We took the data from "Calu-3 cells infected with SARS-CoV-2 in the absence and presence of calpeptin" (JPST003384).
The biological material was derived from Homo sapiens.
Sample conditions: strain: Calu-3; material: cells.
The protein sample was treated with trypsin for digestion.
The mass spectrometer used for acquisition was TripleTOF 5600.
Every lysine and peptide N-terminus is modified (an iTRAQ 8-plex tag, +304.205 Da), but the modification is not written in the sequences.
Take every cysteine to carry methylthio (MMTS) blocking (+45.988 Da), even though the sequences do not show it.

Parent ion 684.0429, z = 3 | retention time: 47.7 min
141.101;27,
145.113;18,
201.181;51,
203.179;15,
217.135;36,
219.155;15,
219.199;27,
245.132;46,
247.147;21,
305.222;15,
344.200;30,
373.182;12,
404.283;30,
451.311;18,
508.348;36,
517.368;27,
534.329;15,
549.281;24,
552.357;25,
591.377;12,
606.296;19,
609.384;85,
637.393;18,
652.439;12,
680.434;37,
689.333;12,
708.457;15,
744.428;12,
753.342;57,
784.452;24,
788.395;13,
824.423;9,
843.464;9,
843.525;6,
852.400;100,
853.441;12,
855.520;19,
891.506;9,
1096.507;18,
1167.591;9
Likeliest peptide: EDGM(ox)VPFVFVGTK
Chance of being right: 0.99
Elemental formula: C80[13C]14H148N20[15N]2O26S
Matched intensity: 40%
Backbone bonds with an ion: 10 of 12
Protein: RNA-binding protein FXR1 (FXR1, P51114)
Precursor neutral mass: 2049.107 Da
Residues the ladder does not order: E1-D2, P6-F7
Ions assigned: [(451.311, "y1"), (549.281, "b2"), (552.357, "y2"), (591.377, "y3-H2O"), (606.296, "b3"), (609.384, "y3"), (689.333, "b4-CH4SO"), (708.457, "y4"), (753.342, "b4"), (852.400, "b5"), (855.520, "y5"), (1096.507, "b7")]